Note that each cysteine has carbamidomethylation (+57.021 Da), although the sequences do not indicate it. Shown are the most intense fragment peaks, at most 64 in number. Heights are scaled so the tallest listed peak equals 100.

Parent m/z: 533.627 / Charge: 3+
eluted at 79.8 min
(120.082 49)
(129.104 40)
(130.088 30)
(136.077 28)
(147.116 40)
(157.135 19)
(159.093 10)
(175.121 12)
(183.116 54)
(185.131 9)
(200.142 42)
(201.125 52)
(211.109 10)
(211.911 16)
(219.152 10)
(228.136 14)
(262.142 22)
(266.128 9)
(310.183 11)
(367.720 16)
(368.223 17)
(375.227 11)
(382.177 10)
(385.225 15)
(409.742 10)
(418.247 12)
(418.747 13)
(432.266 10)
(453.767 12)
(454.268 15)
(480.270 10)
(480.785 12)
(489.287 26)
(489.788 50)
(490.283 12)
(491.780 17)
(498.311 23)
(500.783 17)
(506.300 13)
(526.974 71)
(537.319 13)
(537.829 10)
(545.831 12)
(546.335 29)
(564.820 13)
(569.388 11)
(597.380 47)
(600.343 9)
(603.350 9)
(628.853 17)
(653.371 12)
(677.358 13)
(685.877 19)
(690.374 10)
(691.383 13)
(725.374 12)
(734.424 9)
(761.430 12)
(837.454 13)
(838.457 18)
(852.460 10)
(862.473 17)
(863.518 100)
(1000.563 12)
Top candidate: EVNGAGAHPLFAFLR (confidence 99%)
Theoretical neutral mass: 1597.8365 Da
Explained intensity: 33%
Cleavages seen: 9 of 14
From protein: Glutathione peroxidase 1 (GPX1, P07203)
Species: Homo sapiens
Peptide ends: one end was not made by the enzyme
Annotated peaks:
- 175.121: y1
- 506.300: y4
- 653.371: y5
- 863.518: y7
- 432.266: y7²⁺
- 1000.563: y8
- 500.783: y8²⁺
- 564.820: y10²⁺
- 600.343: y11²⁺
- 628.853: y12²⁺
- 685.877: y13²⁺
- 418.247: y3-NH3
- 489.287: y4-NH3
- 375.227: y6-NH3²⁺
- 677.358: y13-NH3²⁺
- 211.109: b2-H2O
- 382.177: b4-H2O
- 201.125: a2
- 266.128: GAH internal
- 120.082: F immonium

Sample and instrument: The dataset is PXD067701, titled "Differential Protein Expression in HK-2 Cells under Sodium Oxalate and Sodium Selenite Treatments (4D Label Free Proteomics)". The origin of the sample is Homo sapiens. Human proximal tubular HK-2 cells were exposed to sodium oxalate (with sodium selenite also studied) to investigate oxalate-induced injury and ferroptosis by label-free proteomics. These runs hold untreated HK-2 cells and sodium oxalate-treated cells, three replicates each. Conditions of this sample: strain: HK-2; material: cells. Proteins were subjected to digestion with trypsin. Instrument: Q Exactive, HCD.